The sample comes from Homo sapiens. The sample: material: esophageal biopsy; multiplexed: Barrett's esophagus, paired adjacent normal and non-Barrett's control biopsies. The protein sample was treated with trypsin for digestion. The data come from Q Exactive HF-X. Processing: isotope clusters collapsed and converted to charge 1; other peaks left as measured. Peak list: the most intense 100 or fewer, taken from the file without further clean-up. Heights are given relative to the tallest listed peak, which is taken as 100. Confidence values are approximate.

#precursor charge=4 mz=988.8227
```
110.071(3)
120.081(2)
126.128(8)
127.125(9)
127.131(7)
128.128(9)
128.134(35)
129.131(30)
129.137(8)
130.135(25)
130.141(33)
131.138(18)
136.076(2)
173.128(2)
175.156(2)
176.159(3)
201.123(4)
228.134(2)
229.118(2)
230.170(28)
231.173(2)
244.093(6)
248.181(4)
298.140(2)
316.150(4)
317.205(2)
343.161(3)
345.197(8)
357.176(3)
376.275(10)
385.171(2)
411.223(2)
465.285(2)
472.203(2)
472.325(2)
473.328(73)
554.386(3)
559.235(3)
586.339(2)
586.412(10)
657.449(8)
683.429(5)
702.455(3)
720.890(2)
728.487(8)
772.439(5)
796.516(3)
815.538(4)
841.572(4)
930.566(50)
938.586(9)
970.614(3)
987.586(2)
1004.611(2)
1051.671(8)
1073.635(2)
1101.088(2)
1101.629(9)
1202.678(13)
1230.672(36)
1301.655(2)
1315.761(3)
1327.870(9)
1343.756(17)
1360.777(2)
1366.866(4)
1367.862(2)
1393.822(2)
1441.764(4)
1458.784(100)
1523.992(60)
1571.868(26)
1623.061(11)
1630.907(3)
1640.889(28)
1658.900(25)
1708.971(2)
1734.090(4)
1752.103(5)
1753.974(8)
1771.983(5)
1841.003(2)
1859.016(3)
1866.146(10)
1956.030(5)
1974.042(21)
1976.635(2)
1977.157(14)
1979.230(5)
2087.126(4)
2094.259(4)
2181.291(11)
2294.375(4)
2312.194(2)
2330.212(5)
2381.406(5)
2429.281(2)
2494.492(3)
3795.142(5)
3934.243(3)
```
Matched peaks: 376.275 [y(1)], 473.328 [y(2)], 586.412 [y(3)], 657.449 [y(4)], 728.487 [y(5)], 841.572 [y(6)], 970.614 [y(7)], 1327.870 [y(8)], 1523.992 [y(10)], 1623.061 [y(11)], 1752.103 [y(12)], 1866.146 [y(13)], 1979.230 [y(14)], 2094.259 [y(15)], 2181.291 [y(16)], 2294.375 [y(17)], 2381.406 [y(18)], 2494.492 [y(19)], 345.197 [b(1)], 702.455 [b(2)], 815.538 [b(3)], 930.566 [b(4)], 1101.629 [b(6)], 1230.672 [b(7)], 1343.756 [b(8)], 1458.784 [b(9)], 1571.868 [b(10)], 1658.900 [b(11)], 1771.983 [b(12)], 1859.016 [b(13)], 1974.042 [b(14)], 2087.126 [b(15)], 1101.088 [b(16)++], 2330.212 [b(17)], 2429.281 [b(18)], 1734.090 [y(12)-H2O], 1441.764 [b(9)-NH3], 720.890 [b(9)-H2O++], 1640.889 [b(11)-H2O], 1753.974 [b(12)-H2O], 1841.003 [b(13)-H2O], 1956.030 [b(14)-H2O], 2312.194 [b(17)-H2O], 317.205 [a(1)], 1073.635 [a(6)], 1202.678 [a(7)], 1315.761 [a(8)], 1630.907 [a(11)], 1976.635 [p++], 173.128 [internal LS-CO], 201.123 [internal LS], 228.134 [internal LN], 229.118 [internal LD], 244.093 [internal NE], 298.140 [internal DLS-H2O], 316.150 [internal DLS], 343.161 [internal DLN], 357.176 [internal NEL], 472.203 [internal NELD], 554.386 [internal PVK(+229.16)], 683.429 [internal PVK(+229.16)E], 796.516 [internal PVK(+229.16)EL], 230.170 [cleaved tag], 126.128 [reporter], 127.125 [reporter], 127.131 [reporter], 128.128 [reporter], 128.134 [reporter], 129.131 [reporter], 129.137 [reporter], 130.135 [reporter], 130.141 [reporter], 131.138 [reporter], 231.173 [cleaved tag isotope]
Proposed peptide: (+229.16)-DK(+229.16)LDGNELDLSLSDLNEVPVK(+229.16)ELAALPK(+229.16)
Match confidence: 99%
Molecular formula: C165[13C]16H303N37[15N]4O55 | Calculated mass: 3951.2591 Da | Mass error: +0.6 ppm | Cleavages seen: 25 of 27 | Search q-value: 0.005 | Taxon: Homo sapiens | Measured neutral mass: 3951.262 Da